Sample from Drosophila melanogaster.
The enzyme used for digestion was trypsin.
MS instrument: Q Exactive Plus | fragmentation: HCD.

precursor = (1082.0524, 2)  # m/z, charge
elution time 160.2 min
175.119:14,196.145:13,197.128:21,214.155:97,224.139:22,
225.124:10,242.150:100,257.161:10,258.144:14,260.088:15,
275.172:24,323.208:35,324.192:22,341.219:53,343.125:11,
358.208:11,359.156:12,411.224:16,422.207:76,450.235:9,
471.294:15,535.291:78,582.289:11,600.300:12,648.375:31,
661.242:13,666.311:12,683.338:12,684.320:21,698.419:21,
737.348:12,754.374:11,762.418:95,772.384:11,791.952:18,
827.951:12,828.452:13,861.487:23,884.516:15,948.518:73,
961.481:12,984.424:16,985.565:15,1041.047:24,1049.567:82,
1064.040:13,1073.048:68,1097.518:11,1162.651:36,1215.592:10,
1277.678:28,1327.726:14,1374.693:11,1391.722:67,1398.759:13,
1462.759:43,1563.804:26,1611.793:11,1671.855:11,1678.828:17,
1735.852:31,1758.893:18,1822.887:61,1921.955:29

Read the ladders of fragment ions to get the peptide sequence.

Neutral precursor mass: 2162.090 Da, from m/z 1082.0524 at charge 2+.

y series, read from the C-terminus, starting from water plus a proton (19.018):
y2 275.172: +256.154 = a gap consistent with K + Q
y3 422.207: +147.035 = M(+15.99)
y4 535.291: +113.084 = L/I
y5 648.375: +113.084 = L/I
y6 762.418: +114.043 = N
y7 861.487: +99.069 = V
y8 948.518: +87.031 = S
y9 1049.567: +101.049 = T
y10 1162.651: +113.084 = L/I
y11 1277.678: +115.027 = D
y12 1391.722: +114.044 = N
y13 1462.759: +71.037 = A
y14 1563.804: +101.045 = T
y15 1678.828: +115.024 = D
y16 1735.852: +57.024 = G
y17 1822.887: +87.035 = S
y18 1921.955: +99.068 = V
Last y ion to MH+: 241.14 = a gap consistent with L/I + Q

b ladder, starting at 1.007 for a proton, read from the N-terminus:
b2 242.150: +241.143 = a gap consistent with L/I + Q
b3 341.219: +99.069 = V
b ion 600.300: +259.081 = a gap consistent with M + Q
b ion 772.384: +172.084 = a gap consistent with A + T
b ion 1215.592: +443.208 = residues left unassigned

Together the steps give (241.143 Da)VSGDTANDLTSVNLLM(+15.99)(256.154 Da), with each open stretch written as its mass. Any L could be I.

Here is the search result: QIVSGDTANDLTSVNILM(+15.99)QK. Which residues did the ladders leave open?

- QI: calculated 241.143, observed 241.143
- QK: calculated 256.154, observed 256.154
Whole peptide: calculated 2162.089 Da, measured 2162.090.

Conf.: 99%
Labelled peaks:
214.155: a2
224.139: b2-H2O
225.124: b2-NH3
242.150: b2
257.161: y2-H2O
258.144: y2-NH3
260.088: int(SGD)
275.172: y2
323.208: b3-H2O
324.192: b3-NH3
341.219: b3
358.208: y3-CH4SO
359.156: int(VSGD)
411.224: b4-NH3
422.207: y3
471.294: y4-CH4SO
535.291: y4
582.289: b6-H2O
600.300: b6
648.375: y5
683.338: b7-H2O
684.320: b7-NH3
698.419: y6-CH4SO
754.374: b8-H2O
762.418: y6
772.384: b8
861.487: y7
884.516: y8-CH4SO
948.518: y8
961.481: y18^2
984.424: b10-NH3
985.565: y9-CH4SO
1049.567: y9
1073.048: precursor-H2O^2
1097.518: b11-NH3
1162.651: y10
1215.592: b12
1277.678: y11
1327.726: y12-CH4SO
1374.693: y12-NH3
1391.722: y12
1398.759: y13-CH4SO
1462.759: y13
1563.804: y14
1611.793: b16-NH3
1671.855: y16-CH4SO
1678.828: y15
1735.852: y16
1758.893: y17-CH4SO
1822.887: y17
1921.955: y18